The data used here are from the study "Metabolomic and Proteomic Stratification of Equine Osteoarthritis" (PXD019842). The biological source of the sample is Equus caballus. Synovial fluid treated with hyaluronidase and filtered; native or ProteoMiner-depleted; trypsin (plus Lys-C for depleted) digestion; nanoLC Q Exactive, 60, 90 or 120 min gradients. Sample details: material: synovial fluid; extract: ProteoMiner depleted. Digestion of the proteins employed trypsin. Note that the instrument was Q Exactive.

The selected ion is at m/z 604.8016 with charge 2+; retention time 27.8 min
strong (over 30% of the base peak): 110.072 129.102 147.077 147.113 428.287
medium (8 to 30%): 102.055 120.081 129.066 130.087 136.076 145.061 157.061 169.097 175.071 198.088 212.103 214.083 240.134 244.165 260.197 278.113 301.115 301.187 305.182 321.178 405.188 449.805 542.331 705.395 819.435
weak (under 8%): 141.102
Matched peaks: 129.102: y1-H2O; 130.087: y1-NH3; 136.076: imm(Y); 141.102: internal-PA-CO; 145.061: internal-SG; 147.077: a2; 147.113: y1; 157.061: b2-H2O; 169.097: internal-PA; 175.071: b2; 212.103: internal-NP; 214.083: b3-H2O; 260.197: y2; 278.113: internal-NY; 301.115: b4-H2O; 428.287: y4; 542.331: y5; 705.395: y6; 819.435: y7
Sequences that fit:
1) SSGSANYNPALK 99%
Modifications: none | Molecular formula: C51H81N15O19 | Calculated mass: 1207.5833 Da | Peptide ends: one end was not made by the enzyme